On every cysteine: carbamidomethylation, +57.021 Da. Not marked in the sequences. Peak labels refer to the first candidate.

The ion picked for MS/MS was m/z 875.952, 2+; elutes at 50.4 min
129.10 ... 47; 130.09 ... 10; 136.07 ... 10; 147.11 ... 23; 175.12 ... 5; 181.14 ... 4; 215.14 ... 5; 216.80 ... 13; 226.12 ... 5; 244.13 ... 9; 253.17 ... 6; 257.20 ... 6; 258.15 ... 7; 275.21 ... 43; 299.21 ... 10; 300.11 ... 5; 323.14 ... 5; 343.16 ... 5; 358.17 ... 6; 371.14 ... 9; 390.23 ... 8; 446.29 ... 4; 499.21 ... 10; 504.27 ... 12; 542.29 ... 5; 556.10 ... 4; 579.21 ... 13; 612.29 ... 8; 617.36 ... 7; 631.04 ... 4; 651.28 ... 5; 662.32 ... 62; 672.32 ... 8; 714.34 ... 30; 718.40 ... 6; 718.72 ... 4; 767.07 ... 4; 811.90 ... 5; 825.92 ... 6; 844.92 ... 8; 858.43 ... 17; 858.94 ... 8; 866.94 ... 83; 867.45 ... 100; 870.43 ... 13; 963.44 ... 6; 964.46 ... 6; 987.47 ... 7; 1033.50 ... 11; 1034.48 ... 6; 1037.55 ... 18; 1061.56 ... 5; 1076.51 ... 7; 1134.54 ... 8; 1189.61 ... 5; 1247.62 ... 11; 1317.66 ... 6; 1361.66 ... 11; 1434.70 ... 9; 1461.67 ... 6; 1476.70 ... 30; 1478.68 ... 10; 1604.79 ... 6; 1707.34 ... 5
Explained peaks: no assignments
Rank 1: unidentified

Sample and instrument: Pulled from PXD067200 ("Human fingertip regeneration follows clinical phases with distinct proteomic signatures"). The material is from Homo sapiens. The sample: material: wound fluid; clinical group: fingertip amputation wound; treatment: silicone finger cap. Proteolysis: trypsin. Acquisition was done on Q Exactive HF.